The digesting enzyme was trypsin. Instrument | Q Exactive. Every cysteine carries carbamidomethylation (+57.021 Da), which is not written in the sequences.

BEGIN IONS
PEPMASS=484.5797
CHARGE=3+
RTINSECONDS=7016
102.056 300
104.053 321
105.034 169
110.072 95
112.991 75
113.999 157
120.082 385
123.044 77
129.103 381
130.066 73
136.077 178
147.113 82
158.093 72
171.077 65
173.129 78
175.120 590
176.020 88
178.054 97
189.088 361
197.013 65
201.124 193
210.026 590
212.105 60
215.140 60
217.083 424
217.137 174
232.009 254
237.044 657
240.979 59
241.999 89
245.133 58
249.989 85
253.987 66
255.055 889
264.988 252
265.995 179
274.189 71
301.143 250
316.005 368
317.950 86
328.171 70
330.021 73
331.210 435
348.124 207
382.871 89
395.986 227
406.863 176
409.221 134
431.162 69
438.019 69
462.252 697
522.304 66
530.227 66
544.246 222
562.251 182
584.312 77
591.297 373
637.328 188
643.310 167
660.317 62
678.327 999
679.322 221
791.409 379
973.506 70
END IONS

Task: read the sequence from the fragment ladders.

Neutral precursor mass: 1450.717 Da, from m/z 484.5797 at charge 3+.

y ladder, read from the C-terminal end, beginning with water plus a proton (19.018):
y1 175.120: +156.102 = R
y2 274.189: +99.069 = V
y3 331.210: +57.021 = G
y4 462.252: +131.042 = M
y5 591.297: +129.045 = E
y6 678.327: +87.030 = S
y7 791.409: +113.082 = L/I
From the last y ion up to MH+: 660.32 = a gap, not read here

b series, read from the N-terminus, beginning at a proton (1.007):
b2 217.083: +216.076 = a gap, perhaps D + T, or E + S
b3 348.124: +131.041 = M
b5 562.251: +214.127 = a gap, perhaps L/I + T

b 562.251 plus y 791.409 differs from the neutral mass plus two protons by 99.07 = V

Reading, N- to C-terminus: {216.076}M{214.127}VLSEMGVR (unresolved stretches are given as masses). Any L could be I.

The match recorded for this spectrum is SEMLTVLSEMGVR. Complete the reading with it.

216.076 Da is SE, whose residues add up to 216.075.
214.127 Da is LT, whose residues add up to 214.132.
Total: 1450.716 Da calculated, 1450.717 Da from the precursor.

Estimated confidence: confident, 99%
Matched peaks:
- y1, 175.120
- y2, 274.189
- y3, 331.210
- y4, 462.252
- y5, 591.297
- y6, 678.327
- y7, 791.409
- b2, 217.083
- b3, 348.124
- b5, 562.251
- y1-NH3, 158.093
- y6-H2O, 660.317
- b5-H2O, 544.246
- b6-H2O, 643.310
- a2, 189.088
- TV-CO internal, 173.129
- TV internal, 201.124
- LT internal, 215.140
- ML-CO internal, 217.137
- ML internal, 245.133
- Imm-E, 102.056
- Imm-M, 104.053